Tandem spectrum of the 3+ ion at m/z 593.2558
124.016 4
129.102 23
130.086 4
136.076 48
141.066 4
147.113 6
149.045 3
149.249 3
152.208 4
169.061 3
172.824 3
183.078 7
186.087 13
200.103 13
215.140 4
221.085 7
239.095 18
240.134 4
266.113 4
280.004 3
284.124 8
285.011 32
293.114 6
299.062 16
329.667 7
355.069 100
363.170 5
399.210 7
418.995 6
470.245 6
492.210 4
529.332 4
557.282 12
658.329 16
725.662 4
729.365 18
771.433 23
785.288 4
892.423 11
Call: TPEM[Oxidation]M[Oxidation]YTYATSAHSR
Estimated probability: 99%
PTMs: oxidation on M4 and oxidation on M5
Calculated monoisotopic mass: 1776.7447 Da
Mass error: +0.5 ppm
Explained intensity: 28%
What each peak is:
399.21,y3
470.25,y4
557.28,y5
658.33,y6
329.67,y6++
729.37,y7
892.42,y8
785.29,b6
136.08,imm. Y

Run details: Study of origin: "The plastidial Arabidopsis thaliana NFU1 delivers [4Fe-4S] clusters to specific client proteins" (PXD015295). Source species: Arabidopsis thaliana. Sample conditions: material: seedlings; time: 14 days; extract: anti-GFP co-immunoprecipitate. The sample was digested using trypsin. The data come from Q Exactive. Fragments with a clear isotope pattern were recalculated as singly charged ions.